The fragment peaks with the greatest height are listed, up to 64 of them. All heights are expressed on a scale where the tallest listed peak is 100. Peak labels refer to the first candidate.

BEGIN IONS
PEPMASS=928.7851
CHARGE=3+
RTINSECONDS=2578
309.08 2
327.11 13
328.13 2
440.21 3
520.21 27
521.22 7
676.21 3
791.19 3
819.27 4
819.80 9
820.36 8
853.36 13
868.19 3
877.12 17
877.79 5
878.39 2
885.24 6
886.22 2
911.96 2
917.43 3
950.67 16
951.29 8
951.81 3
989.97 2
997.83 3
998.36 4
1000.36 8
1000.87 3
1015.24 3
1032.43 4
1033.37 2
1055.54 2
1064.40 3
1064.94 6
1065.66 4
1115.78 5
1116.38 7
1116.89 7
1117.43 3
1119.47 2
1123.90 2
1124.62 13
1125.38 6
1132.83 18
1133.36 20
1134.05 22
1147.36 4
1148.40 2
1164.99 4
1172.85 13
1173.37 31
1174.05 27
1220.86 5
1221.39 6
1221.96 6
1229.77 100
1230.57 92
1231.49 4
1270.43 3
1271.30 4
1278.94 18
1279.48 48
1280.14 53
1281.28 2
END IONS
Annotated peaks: 520.21 [y(5)], 877.12 [y(16)++], 950.67 [y(17)++ +F], 1173.37 [y(21)++], 1229.77 [y(22)++ +I], 1279.48 [y(23)++ +V], 853.36 [y(23)+++], 327.11 [b(3) +NLV], 440.21 [b(4) +I], 1032.43 [b(9)], 1133.36 [b(20)++], 819.80 [b(14)++ or y(15)++], 521.22 [y(5) 13C], 1033.37 [b(9) 13C]
Peptide: NLVINCEVFDPQEHENINGVPPHLG (prob. 0.99)
Formula: C122H186N34O39S
Calculated monoisotopic mass: 2783.3337 Da
Precursor mass error: -0.1 ppm
Matched intensity: 42%
Cleavages seen: 6 of 24
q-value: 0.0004
Protein's organism: Homo sapiens
Precursor neutral mass: 2783.333 Da
Order taken from the database: N1-L2, N5-V8, D10-V20, P21-G25

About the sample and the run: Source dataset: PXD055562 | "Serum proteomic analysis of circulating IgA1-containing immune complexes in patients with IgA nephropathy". The sample is from Homo sapiens. Cleaved with trypsin. MS/MS acquired on LTQ Orbitrap Velos. The fragment scans are low resolution (about ±0.5 m/z).